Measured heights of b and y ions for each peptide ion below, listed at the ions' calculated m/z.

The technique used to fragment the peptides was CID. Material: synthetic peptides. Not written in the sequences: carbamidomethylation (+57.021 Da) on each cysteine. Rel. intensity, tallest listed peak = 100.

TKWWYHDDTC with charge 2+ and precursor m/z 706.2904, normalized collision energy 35
m=230.150 h=35 <b(2)>; m=280.096 h=37 <y(2)>; m=324.108 h=3 <y(5)++>; m=383.190 h=2 <b(5)++>; m=395.123 h=9 <y(3)>; m=416.229 h=40 <b(3)>;
m=509.233 h=10 <b(7)++>; m=510.150 h=18 <y(4)>; m=591.719 h=8 <y(8)++>; m=602.309 h=66 <b(4)>; m=647.209 h=100 <y(5)>; m=765.372 h=38 <b(5)>;
m=810.272 h=69 <y(6)>; m=902.431 h=32 <b(6)>; m=996.352 h=37 <y(7)>; m=1017.458 h=16 <b(7)>; m=1132.485 h=23 <b(8)>; m=1182.431 h=46 <y(8)>;
m=1233.532 h=12 <b(9)>

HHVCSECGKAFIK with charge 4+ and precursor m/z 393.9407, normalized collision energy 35
m=125.403 h=1 <b(3)+++>; m=138.066 h=2 <b(2)++>; m=147.113 h=16 <y(1)>; m=178.746 h=1 <b(4)+++>; m=187.600 h=3 <b(3)++>; m=204.136 h=1 <y(3)++>;
m=239.655 h=2 <y(4)++>; m=250.771 h=1 <b(6)+++>; m=260.197 h=9 <y(2)>; m=267.616 h=15 <b(4)++>; m=275.125 h=55 <b(2)>; m=275.155 h=55 <y(7)+++>;
m=303.702 h=2 <y(5)++>; m=311.132 h=6 <b(5)++>; m=318.169 h=2 <y(8)+++>; m=323.122 h=1 <b(8)+++>; m=332.213 h=8 <y(6)++>; m=347.180 h=4 <y(9)+++>;
m=374.194 h=22 <b(3)>; m=375.653 h=17 <b(6)++>; m=389.499 h=2 <b(10)+++>; m=400.523 h=2 <y(10)+++>; m=407.265 h=7 <y(3)>; m=412.228 h=16 <y(7)++>;
m=433.546 h=39 <y(11)+++>; m=455.668 h=7 <b(7)++>; m=476.750 h=8 <y(8)++>; m=478.302 h=19 <y(4)>; m=479.232 h=7 <y(12)+++>; m=520.266 h=100 <y(9)++>;
m=534.224 h=14 <b(4)>; m=548.227 h=5 <b(9)++>; m=583.745 h=17 <b(10)++>; m=600.281 h=49 <y(10)++>; m=606.397 h=2 <y(5)>; m=621.256 h=5 <b(5)>;
m=649.815 h=5 <y(11)++>; m=657.279 h=70 <b(11)++>; m=663.419 h=3 <y(6)>; m=750.299 h=4 <b(6)>; m=823.449 h=3 <y(7)>; m=910.329 h=2 <b(7)>;
m=952.492 h=1 <y(8)>; m=967.351 h=1 <b(8)>; m=1039.524 h=1 <y(9)>; m=1095.446 h=1 <b(9)>

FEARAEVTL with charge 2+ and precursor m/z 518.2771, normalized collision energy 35
m=233.150 h=43 <y(2)>; m=277.118 h=11 <b(2)>; m=288.150 h=1 <b(5)++>; m=332.218 h=7 <y(3)>; m=348.155 h=1 <b(3)>; m=352.672 h=1 <b(6)++>;
m=380.222 h=1 <y(7)++>; m=402.206 h=4 <b(7)++>; m=444.743 h=2 <y(8)++>; m=452.730 h=100 <b(8)++>; m=461.261 h=4 <y(4)>; m=504.257 h=10 <b(4)>;
m=532.298 h=1 <y(5)>; m=575.294 h=3 <b(5)>; m=688.399 h=2 <y(6)>; m=704.336 h=20 <b(6)>; m=759.436 h=22 <y(7)>; m=803.405 h=81 <b(7)>;
m=888.479 h=1 <y(8)>; m=904.452 h=31 <b(8)>

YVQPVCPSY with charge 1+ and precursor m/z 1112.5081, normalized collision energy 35
m=366.166 h=4 <y(3)>; m=391.198 h=3 <b(3)>; m=488.250 h=1 <b(4)>; m=526.197 h=25 <y(4)>; m=587.319 h=4 <b(5)>; m=625.265 h=1 <y(5)>;
m=722.318 h=100 <y(6)>; m=747.349 h=56 <b(6)>; m=844.402 h=2 <b(7)>; m=850.376 h=28 <y(7)>; m=931.434 h=17 <b(8)>; m=949.445 h=11 <y(8)>

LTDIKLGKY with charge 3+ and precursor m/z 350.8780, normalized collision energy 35
m=182.081 h=3 <y(1)>; m=215.139 h=8 <b(2)>; m=240.644 h=3 <y(4)++>; m=286.176 h=1 <b(5)++>; m=304.692 h=3 <y(5)++>; m=310.176 h=1 <y(2)>;
m=330.166 h=25 <b(3)>; m=342.718 h=1 <b(6)++>; m=361.234 h=100 <y(6)++>; m=367.198 h=4 <y(3)>; m=371.229 h=1 <b(7)++>; m=418.747 h=42 <y(7)++>;
m=435.276 h=1 <b(8)++>; m=443.250 h=1 <b(4)>; m=469.271 h=82 <y(8)++>; m=480.282 h=17 <y(4)>; m=571.345 h=1 <b(5)>; m=608.377 h=3 <y(5)>;
m=721.461 h=1 <y(6)>; m=741.451 h=1 <b(7)>; m=836.488 h=1 <y(7)>

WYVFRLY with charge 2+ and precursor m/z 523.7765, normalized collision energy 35
m=182.081 h=3 <y(1)>; m=295.165 h=4 <y(2)>; m=299.671 h=1 <y(4)++>; m=349.205 h=2 <y(5)++>; m=350.150 h=40 <b(2)>; m=430.737 h=1 <y(6)++>;
m=433.240 h=4 <b(6)++>; m=449.218 h=18 <b(3)>; m=451.266 h=5 <y(3)>; m=596.287 h=2 <b(4)>; m=598.335 h=39 <y(4)>; m=697.403 h=100 <y(5)>;
m=752.388 h=4 <b(5)>; m=860.466 h=8 <y(6)>; m=865.472 h=5 <b(6)>

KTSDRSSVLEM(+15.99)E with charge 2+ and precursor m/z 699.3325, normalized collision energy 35
m=230.150 h=1 <b(2)>; m=295.096 h=27 <y(2)>; m=317.182 h=1 <b(3)>; m=338.175 h=2 <b(6)++>; m=424.138 h=5 <y(3)>; m=431.225 h=2 <b(8)++>;
m=432.209 h=1 <b(4)>; m=537.222 h=6 <y(4)>; m=541.245 h=10 <y(9)++>; m=552.288 h=43 <b(10)++>; m=588.310 h=6 <b(5)>; m=625.806 h=100 <b(11)++>;
m=635.285 h=24 <y(11)++>; m=636.291 h=5 <y(5)>; m=675.342 h=3 <b(6)>; m=723.323 h=1 <y(6)>; m=762.374 h=3 <b(7)>; m=810.355 h=4 <y(7)>;
m=861.442 h=3 <b(8)>; m=966.456 h=2 <y(8)>; m=974.527 h=9 <b(9)>; m=1081.483 h=3 <y(9)>; m=1103.569 h=32 <b(10)>; m=1168.515 h=1 <y(10)>;
m=1250.604 h=6 <b(11)>; m=1269.563 h=54 <y(11)>

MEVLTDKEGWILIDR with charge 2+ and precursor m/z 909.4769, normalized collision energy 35
m=261.090 h=7 <b(2)>; m=290.146 h=6 <y(2)>; m=360.159 h=29 <b(3)>; m=403.230 h=14 <y(3)>; m=409.210 h=1 <b(7)++>; m=473.243 h=10 <b(4)>;
m=501.274 h=1 <y(8)++>; m=502.242 h=2 <b(9)++>; m=516.314 h=31 <y(4)>; m=565.322 h=12 <y(9)++>; m=574.291 h=9 <b(5)>; m=622.835 h=4 <y(10)++>;
m=629.398 h=34 <y(5)>; m=651.824 h=2 <b(11)++>; m=673.359 h=18 <y(11)++>; m=689.317 h=16 <b(6)>; m=708.366 h=2 <b(12)++>; m=729.901 h=57 <y(12)++>;
m=779.435 h=100 <y(13)++>; m=815.477 h=17 <y(6)>; m=817.412 h=10 <b(7)>; m=822.421 h=4 <b(14)++>; m=843.957 h=16 <y(14)++>; m=872.499 h=92 <y(7)>;
m=946.455 h=26 <b(8)>; m=1001.541 h=82 <y(8)>; m=1003.477 h=11 <b(9)>; m=1129.636 h=82 <y(9)>; m=1189.556 h=15 <b(10)>; m=1244.663 h=56 <y(10)>;
m=1302.640 h=14 <b(11)>; m=1345.711 h=67 <y(11)>; m=1415.724 h=8 <b(12)>; m=1458.795 h=17 <y(12)>; m=1528.808 h=10 <b(13)>; m=1557.864 h=7 <y(13)>;
m=1643.835 h=26 <b(14)>

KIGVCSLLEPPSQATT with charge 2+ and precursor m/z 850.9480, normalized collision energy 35
m=242.186 h=1 <b(2)>; m=292.150 h=1 <y(3)>; m=299.208 h=1 <b(3)>; m=398.276 h=1 <b(4)>; m=420.209 h=1 <y(4)>; m=436.257 h=1 <b(8)++>;
m=507.241 h=1 <y(5)>; m=549.305 h=1 <b(10)++>; m=558.307 h=1 <b(5)>; m=604.294 h=2 <y(6)>; m=641.347 h=1 <b(12)++>; m=645.339 h=1 <b(6)>;
m=701.346 h=95 <y(7)>; m=705.376 h=3 <b(13)++>; m=740.895 h=12 <b(14)++>; m=758.423 h=4 <b(7)>; m=791.419 h=22 <b(15)++>; m=830.389 h=10 <y(8)>;
m=871.507 h=13 <b(8)>; m=943.473 h=3 <y(9)>; m=1000.550 h=100 <b(9)>; m=1056.557 h=3 <y(10)>; m=1097.602 h=2 <b(10)>; m=1143.589 h=1 <y(11)>;
m=1194.655 h=1 <b(11)>; m=1281.687 h=2 <b(12)>; m=1303.620 h=1 <y(12)>; m=1402.688 h=1 <y(13)>; m=1409.746 h=1 <b(13)>; m=1459.710 h=1 <y(14)>;
m=1480.783 h=1 <b(14)>; m=1572.794 h=1 <y(15)>

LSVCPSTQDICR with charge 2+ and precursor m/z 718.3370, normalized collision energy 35
m=201.123 h=1 <b(2)>; m=300.192 h=1 <b(3)>; m=335.150 h=5 <y(2)>; m=440.203 h=1 <y(7)++>; m=448.234 h=4 <y(3)>; m=460.222 h=12 <b(4)>;
m=488.729 h=6 <y(8)++>; m=557.275 h=1 <b(5)>; m=563.261 h=6 <y(4)>; m=568.745 h=44 <y(9)++>; m=618.279 h=12 <y(10)++>; m=644.307 h=1 <b(6)>;
m=661.795 h=4 <y(11)++>; m=691.319 h=6 <y(5)>; m=745.355 h=1 <b(7)>; m=792.367 h=3 <y(6)>; m=873.413 h=1 <b(8)>; m=879.399 h=4 <y(7)>;
m=976.452 h=100 <y(8)>; m=988.440 h=2 <b(9)>; m=1101.525 h=2 <b(10)>; m=1136.482 h=16 <y(9)>; m=1235.551 h=1 <y(10)>; m=1261.555 h=2 <b(11)>;
m=1322.583 h=1 <y(11)>

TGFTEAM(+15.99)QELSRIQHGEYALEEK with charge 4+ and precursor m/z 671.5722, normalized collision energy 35
m=203.103 h=1 <y(3)++>; m=276.155 h=4 <y(2)>; m=295.163 h=1 <y(5)++>; m=306.145 h=5 <b(3)>; m=359.173 h=1 <y(9)+++>; m=376.695 h=1 <y(6)++>;
m=401.860 h=1 <y(10)+++>; m=405.198 h=1 <y(3)>; m=407.193 h=3 <b(4)>; m=439.554 h=1 <y(11)+++>; m=441.216 h=1 <y(7)++>; m=491.588 h=1 <y(12)+++>;
m=518.282 h=5 <y(4)>; m=520.599 h=1 <y(13)+++>; m=536.235 h=4 <b(5)>; m=538.256 h=3 <y(9)++>; m=558.293 h=4 <y(14)+++>; m=582.614 h=4 <b(15)+++>;
m=589.319 h=4 <y(5)>; m=601.307 h=4 <y(15)+++>; m=601.621 h=4 <b(16)+++>; m=602.286 h=3 <y(10)++>; m=607.272 h=4 <b(6)>; m=644.635 h=20 <b(17)+++>;
m=684.317 h=2 <b(12)++>; m=693.005 h=10 <y(17)+++>; m=698.990 h=2 <b(18)+++>; m=716.685 h=33 <y(18)+++>; m=722.669 h=1 <b(19)+++>; m=740.859 h=3 <b(13)++>;
m=752.383 h=3 <y(6)>; m=759.699 h=39 <y(19)+++>; m=760.364 h=21 <b(20)+++>; m=780.394 h=4 <y(13)++>; m=793.381 h=100 <y(20)+++>; m=803.378 h=4 <b(21)+++>;
m=804.888 h=13 <b(14)++>; m=836.936 h=12 <y(14)++>; m=842.404 h=59 <y(21)+++>; m=861.411 h=25 <y(22)+++>; m=873.417 h=1 <b(15)++>; m=881.425 h=2 <y(7)>;
m=882.366 h=1 <b(8)>; m=901.458 h=5 <y(15)++>; m=938.447 h=3 <y(8)>; m=965.487 h=2 <y(16)++>; m=966.449 h=1 <b(17)++>; m=1011.409 h=1 <b(9)>;
m=1039.005 h=1 <y(17)++>; m=1047.981 h=1 <b(18)++>; m=1074.523 h=1 <y(18)++>; m=1075.505 h=1 <y(9)>; m=1083.500 h=3 <b(19)++>; m=1124.493 h=1 <b(10)>;
m=1139.044 h=1 <y(19)++>; m=1140.042 h=1 <b(20)++>; m=1189.568 h=1 <y(20)++>; m=1203.564 h=1 <y(10)>; m=1204.563 h=1 <b(21)++>; m=1316.648 h=1 <y(11)>;
m=1367.626 h=1 <b(12)>

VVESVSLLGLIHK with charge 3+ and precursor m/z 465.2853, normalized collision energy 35
m=147.113 h=1 <y(1)>; m=199.132 h=6 <y(3)++>; m=199.144 h=6 <b(2)>; m=255.674 h=1 <y(4)++>; m=284.172 h=1 <y(2)>; m=284.184 h=1 <y(5)++>;
m=328.187 h=1 <b(3)>; m=340.726 h=1 <y(6)++>; m=397.256 h=1 <y(3)>; m=397.268 h=1 <y(7)++>; m=415.219 h=1 <b(4)>; m=440.784 h=1 <y(8)++>;
m=490.319 h=1 <y(9)++>; m=510.340 h=1 <y(4)>; m=514.287 h=1 <b(5)>; m=533.835 h=4 <y(10)++>; m=567.361 h=1 <y(5)>; m=598.356 h=100 <y(11)++>;
m=601.319 h=1 <b(6)>; m=624.372 h=1 <b(12)++>; m=647.890 h=12 <y(12)++>; m=680.445 h=1 <y(6)>; m=714.403 h=1 <b(7)>; m=793.529 h=1 <y(7)>;
m=827.487 h=1 <b(8)>; m=880.561 h=1 <y(8)>; m=884.509 h=1 <b(9)>; m=979.630 h=1 <y(9)>; m=1066.662 h=1 <y(10)>

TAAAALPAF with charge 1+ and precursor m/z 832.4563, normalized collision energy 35
m=237.123 h=1 <y(2)>; m=244.129 h=1 <b(3)>; m=315.166 h=1 <b(4)>; m=334.176 h=13 <y(3)>; m=386.203 h=9 <b(5)>; m=447.260 h=10 <y(4)>;
m=499.287 h=100 <b(6)>; m=518.297 h=1 <y(5)>; m=589.334 h=1 <y(6)>; m=596.340 h=5 <b(7)>; m=660.372 h=3 <y(7)>; m=667.377 h=18 <b(8)>;
m=731.409 h=1 <y(8)>

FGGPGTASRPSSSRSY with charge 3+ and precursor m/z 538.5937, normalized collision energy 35
m=182.081 h=14 <y(1)>; m=205.097 h=9 <b(2)>; m=213.111 h=1 <y(3)++>; m=262.119 h=9 <b(3)>; m=269.113 h=2 <y(2)>; m=300.143 h=1 <y(5)++>;
m=343.659 h=1 <y(6)++>; m=359.171 h=1 <b(4)>; m=392.185 h=3 <y(7)++>; m=416.193 h=8 <b(5)>; m=416.209 h=8 <b(9)++>; m=425.214 h=2 <y(3)>;
m=464.735 h=80 <b(10)++>; m=470.236 h=1 <y(8)++>; m=508.251 h=3 <b(11)++>; m=512.246 h=4 <y(4)>; m=513.752 h=20 <y(9)++>; m=517.241 h=9 <b(6)>;
m=549.270 h=45 <y(10)++>; m=551.767 h=1 <b(12)++>; m=588.278 h=2 <b(7)>; m=595.283 h=2 <b(13)++>; m=599.278 h=2 <y(5)>; m=599.794 h=25 <y(11)++>;
m=628.305 h=49 <y(12)++>; m=673.334 h=2 <b(14)++>; m=675.310 h=2 <b(8)>; m=676.831 h=68 <y(13)++>; m=686.310 h=4 <y(6)>; m=705.342 h=86 <y(14)++>;
m=716.850 h=85 <b(15)++>; m=733.853 h=100 <y(15)++>; m=783.363 h=5 <y(7)>; m=831.411 h=1 <b(9)>; m=928.464 h=1 <b(10)>